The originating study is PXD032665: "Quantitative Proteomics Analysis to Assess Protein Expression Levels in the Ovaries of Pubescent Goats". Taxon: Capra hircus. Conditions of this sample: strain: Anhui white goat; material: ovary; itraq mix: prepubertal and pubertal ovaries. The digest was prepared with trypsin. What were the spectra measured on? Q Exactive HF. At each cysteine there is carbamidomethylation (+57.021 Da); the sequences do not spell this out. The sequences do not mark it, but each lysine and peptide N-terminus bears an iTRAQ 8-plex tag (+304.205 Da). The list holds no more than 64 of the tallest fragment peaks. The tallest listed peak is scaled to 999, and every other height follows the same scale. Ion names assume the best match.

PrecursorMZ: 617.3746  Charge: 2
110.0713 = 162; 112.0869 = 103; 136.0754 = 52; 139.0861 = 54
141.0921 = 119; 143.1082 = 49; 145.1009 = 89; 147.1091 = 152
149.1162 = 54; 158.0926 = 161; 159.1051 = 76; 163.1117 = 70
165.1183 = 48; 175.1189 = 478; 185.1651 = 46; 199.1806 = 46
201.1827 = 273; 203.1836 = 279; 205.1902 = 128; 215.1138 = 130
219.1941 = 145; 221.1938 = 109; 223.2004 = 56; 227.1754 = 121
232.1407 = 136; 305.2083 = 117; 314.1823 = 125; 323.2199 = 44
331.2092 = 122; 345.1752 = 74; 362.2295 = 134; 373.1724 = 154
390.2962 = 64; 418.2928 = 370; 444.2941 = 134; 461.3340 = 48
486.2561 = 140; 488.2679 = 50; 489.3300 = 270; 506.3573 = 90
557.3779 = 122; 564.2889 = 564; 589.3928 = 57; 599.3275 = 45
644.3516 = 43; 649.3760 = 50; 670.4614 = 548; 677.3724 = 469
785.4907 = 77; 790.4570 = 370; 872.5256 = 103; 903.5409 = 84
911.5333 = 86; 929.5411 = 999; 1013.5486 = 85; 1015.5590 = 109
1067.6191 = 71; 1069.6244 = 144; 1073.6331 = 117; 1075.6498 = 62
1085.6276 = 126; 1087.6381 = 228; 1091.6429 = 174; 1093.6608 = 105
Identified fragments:
175.1189	y1 +R
232.1407	y2 +G
331.2092	y3 +V
444.2941	y4 +I
557.3779	y5 +I
670.4614	y6 +I
785.4907	y7 +D
872.5256	y8 +S
362.2295	b1 +G
564.2889	b3 +SD
677.3724	b4 +I
790.4570	b5 +I
903.5409	b6 +I
158.0926	y1-NH3
215.1138	y2-NH3
314.1823	y3-NH3
112.0869	imm. R-NH3
Peptide matches:
1) GSDIIIVGR: high
Chemical formula: C47[13C]7H96N15[15N]O16; Calculated monoisotopic mass: 1232.7395 Da; Error: -4.0 ppm; Matched intensity: 39%; Bonds covered: 8 of 8; Source protein: Uridine 5'-monophosphate synthase (UMPS, A0A452G192); Observed mass: 1232.735 Da; Residues whose order the peaks leave open: none